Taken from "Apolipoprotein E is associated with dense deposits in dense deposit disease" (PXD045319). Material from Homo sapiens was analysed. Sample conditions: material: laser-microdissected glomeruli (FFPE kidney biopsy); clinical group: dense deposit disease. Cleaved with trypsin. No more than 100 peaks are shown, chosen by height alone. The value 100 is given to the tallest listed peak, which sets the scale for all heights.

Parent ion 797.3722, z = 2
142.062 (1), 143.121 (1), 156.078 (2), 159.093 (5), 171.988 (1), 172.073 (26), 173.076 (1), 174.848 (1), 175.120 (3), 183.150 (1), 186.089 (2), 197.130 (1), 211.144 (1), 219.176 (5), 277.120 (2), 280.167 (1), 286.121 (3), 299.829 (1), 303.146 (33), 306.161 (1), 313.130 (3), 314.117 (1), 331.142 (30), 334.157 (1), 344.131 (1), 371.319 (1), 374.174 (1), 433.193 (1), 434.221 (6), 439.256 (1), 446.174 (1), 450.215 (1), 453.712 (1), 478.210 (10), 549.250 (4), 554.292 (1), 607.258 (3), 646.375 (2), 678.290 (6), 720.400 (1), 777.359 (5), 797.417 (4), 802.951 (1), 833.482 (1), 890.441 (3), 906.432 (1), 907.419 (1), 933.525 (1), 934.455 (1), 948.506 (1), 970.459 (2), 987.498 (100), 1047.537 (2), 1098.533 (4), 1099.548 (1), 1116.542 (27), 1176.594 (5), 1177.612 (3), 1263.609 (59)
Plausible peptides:
- (+57.02)-SWFEPLVEDMQR - 60%
Observed mass: 1592.730 Da
Fragment matches: 159.09 = immonium W, 175.12 = y1, 183.15 = internal PL-28, 211.14 = internal PL, 277.12 = internal FE, 303.15 = a2, 306.16 = internal WF-28, 313.13 = b2-18, 331.14 = b2, 334.16 = internal WF, 374.17 = internal FEP, 434.22 = y3, 439.26 = internal EPLV, 450.22 = a3, 478.21 = b3, 549.25 = y4, 607.26 = b4, 678.29 = y5, 777.36 = y6, 890.44 = y7, 987.50 = y8, 1098.53 = y9-18, 1116.54 = y9, 1263.61 = y10